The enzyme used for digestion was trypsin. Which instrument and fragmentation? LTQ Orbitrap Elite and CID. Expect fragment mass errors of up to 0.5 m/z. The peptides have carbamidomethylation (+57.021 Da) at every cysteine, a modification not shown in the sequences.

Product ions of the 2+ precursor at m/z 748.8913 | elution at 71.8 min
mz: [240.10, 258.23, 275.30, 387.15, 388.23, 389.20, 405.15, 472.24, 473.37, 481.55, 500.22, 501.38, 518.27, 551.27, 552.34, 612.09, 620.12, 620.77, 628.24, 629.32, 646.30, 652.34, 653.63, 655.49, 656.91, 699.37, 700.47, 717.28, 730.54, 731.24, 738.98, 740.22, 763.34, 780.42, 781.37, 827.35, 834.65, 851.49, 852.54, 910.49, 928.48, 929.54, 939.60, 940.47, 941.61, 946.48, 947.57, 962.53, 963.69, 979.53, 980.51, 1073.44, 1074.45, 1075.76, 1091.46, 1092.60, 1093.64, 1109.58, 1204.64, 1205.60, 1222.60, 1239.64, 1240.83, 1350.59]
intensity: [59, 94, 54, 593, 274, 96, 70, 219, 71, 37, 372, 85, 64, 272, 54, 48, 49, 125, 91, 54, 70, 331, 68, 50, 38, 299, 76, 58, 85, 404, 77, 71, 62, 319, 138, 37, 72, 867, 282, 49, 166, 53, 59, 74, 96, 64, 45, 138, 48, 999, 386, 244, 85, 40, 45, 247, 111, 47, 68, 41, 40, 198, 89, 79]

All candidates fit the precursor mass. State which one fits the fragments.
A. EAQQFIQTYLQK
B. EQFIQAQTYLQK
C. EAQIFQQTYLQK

The answer is B, EQFIQAQTYLQK. Totals of matched b and y ions: 10 for A, 19 for B and 10 for C.

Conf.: 0.99
Labelled peaks:
- 240.10: b2-H2O
- 258.23: b2 or y2-NH3
- 275.30: y2
- 387.15: b3-H2O
- 405.15: b3
- 500.22: b4-H2O
- 501.38: b4-H2O 13C
- 518.27: b4
- 551.27: y4
- 552.34: y4 13C
- 620.77: y10++
- 628.24: b5-H2O
- 646.30: b5
- 652.34: y5
- 699.37: b6-H2O
- 717.28: b6
- 763.34: y6-NH3
- 780.42: y6
- 781.37: y6 13C
- 827.35: b7-H2O
- 851.49: y7
- 852.54: y7 13C
- 928.48: b8-H2O
- 946.48: b8
- 947.57: b8 13C
- 962.53: y8-NH3
- 963.69: y8-NH3 13C
- 979.53: y8
- 980.51: y8 13C
- 1091.46: b9-H2O
- 1092.60: y9
- 1093.64: y9 13C
- 1109.58: b9
- 1204.64: b10-H2O
- 1239.64: y10
- 1240.83: y10 13C
- 1350.59: b11